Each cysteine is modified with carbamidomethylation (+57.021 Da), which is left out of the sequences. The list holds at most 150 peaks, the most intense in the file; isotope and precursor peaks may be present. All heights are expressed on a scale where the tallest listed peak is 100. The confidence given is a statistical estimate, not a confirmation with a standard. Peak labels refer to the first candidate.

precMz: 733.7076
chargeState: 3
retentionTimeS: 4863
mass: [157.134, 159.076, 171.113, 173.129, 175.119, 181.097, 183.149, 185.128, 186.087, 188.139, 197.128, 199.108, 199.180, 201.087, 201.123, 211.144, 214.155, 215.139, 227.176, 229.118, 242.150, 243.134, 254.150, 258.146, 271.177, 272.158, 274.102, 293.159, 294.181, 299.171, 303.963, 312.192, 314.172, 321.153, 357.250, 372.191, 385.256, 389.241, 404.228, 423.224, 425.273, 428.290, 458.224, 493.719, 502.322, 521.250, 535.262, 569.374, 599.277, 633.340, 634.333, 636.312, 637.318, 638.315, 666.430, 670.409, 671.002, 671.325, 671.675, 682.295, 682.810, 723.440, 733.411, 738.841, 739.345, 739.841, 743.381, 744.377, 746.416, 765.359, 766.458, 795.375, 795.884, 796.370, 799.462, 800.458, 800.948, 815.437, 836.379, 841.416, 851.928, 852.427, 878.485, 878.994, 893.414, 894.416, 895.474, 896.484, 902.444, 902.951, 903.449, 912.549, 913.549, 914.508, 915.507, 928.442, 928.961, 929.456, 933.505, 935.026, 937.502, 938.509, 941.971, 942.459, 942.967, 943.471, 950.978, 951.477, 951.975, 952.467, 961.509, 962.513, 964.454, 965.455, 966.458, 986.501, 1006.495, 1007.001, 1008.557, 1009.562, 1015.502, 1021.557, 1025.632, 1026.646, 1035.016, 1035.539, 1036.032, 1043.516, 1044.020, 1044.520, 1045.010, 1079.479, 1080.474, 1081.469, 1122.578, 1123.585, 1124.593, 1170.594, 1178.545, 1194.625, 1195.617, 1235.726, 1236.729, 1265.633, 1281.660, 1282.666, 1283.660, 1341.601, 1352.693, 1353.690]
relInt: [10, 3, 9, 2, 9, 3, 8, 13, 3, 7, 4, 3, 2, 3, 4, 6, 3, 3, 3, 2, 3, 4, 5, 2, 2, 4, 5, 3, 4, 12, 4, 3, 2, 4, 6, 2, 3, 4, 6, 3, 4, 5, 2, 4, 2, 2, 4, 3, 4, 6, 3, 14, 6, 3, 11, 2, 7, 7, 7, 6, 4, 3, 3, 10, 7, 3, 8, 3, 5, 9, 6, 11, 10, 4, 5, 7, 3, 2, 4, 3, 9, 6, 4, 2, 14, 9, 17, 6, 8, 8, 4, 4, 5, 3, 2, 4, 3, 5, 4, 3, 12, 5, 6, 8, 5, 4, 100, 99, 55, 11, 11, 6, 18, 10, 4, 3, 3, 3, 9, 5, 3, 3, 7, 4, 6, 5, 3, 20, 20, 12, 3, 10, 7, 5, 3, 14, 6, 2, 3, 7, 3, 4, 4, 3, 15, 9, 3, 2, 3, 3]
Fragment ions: none made
Proposed sequence: unassigned

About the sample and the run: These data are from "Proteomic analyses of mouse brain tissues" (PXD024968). organism=Mus musculus. Cleaved with trypsin. For these measurements the instrument was Q Exactive HF and fragmentation was done by HCD.